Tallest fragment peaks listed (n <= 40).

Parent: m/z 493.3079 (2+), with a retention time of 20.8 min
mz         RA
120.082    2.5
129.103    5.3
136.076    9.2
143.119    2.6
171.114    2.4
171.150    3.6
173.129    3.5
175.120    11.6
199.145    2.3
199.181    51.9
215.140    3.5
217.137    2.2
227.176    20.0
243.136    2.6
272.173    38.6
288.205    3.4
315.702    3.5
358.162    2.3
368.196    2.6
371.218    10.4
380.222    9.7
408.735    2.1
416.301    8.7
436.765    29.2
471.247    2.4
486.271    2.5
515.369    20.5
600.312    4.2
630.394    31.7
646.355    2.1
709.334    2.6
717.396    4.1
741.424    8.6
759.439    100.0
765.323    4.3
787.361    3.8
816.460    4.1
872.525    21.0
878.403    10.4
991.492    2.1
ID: LLEDVKIR [0.50] / LLEDVKLR [0.50]
Neutral mass: 984.601 Da
Fragment ions (top candidate):
| m/z | ion |
|---|---|
| 759.439 | y6 |
| 199.181 | a2 |
| 630.394 | y5 |
| 436.765 | y7 2+ |
| 872.525 | y7 |
| 515.369 | y4 |
| 227.176 | b2 |
| 175.120 | y1 |
| 371.218 | y6-H2O 2+ |
| 380.222 | y6 2+ |
| 416.301 | y3 |
| 741.424 | y6-H2O |
| 315.702 | y5 2+ |
| 215.140 | internal-LE-CO |
| 288.205 | y2 |
| 243.136 | internal-LE |
| 471.247 | b4 |
| 358.162 | internal-LED |

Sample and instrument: In terms of species, the sample is from Desulfofundulus sp. TPOSR. Conditions of this sample: strain: TPOSR (DSM 110707); genome: GCF_011393055.1; material: cells; treatment: lactate (20 mM) as electron donor; time: mid-exponential phase. For digestion, trypsin was used. Acquisition: HCD on Orbitrap Exploris 480.